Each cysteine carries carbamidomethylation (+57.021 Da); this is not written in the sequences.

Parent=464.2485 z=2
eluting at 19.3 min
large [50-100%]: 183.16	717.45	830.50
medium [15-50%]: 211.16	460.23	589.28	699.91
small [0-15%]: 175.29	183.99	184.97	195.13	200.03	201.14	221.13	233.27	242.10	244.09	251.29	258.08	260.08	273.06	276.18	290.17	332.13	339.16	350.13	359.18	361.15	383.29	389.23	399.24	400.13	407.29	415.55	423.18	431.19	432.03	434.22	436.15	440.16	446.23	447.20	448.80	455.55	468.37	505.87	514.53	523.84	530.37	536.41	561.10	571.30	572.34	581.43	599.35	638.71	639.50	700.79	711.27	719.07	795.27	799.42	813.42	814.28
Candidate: PLQEAVDR, probability 0.99
Modifications: none | Mass error: +0.3 ppm | Matched intensity: 63% | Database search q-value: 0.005 | Protein: RNA-binding protein NOB1 (Nob1, Q8BW10) | Precursor neutral mass: 926.482 Da | Residues whose order the peaks leave open: none
Matched peaks: y6 717.45; a2 183.16; y7 830.50; y5 589.28; b2 211.16; y4 460.23; y6-H2O++ 350.13; b3 339.16; p-H2O++ 455.55; y3 389.23; y2 290.17; y5-NH3 572.34; y1 175.29; b4 468.37; y7-NH3 813.42; y5-H2O 571.30

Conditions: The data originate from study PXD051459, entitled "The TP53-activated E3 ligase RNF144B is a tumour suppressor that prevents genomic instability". Species sampled: Mus musculus. Conditions of this sample: material: oncogene-expressing (E1A, HRas G12V) mouse embryonic fibroblasts; genotype: Rnf144b knockdown (shRNA); medium: DMEM with 10% FBS. Enzyme used for proteolysis: trypsin. Tandem mass spectra were obtained on Orbitrap Eclipse by means of HCD fragmentation. The fragment scans are low resolution (about ±0.5 m/z).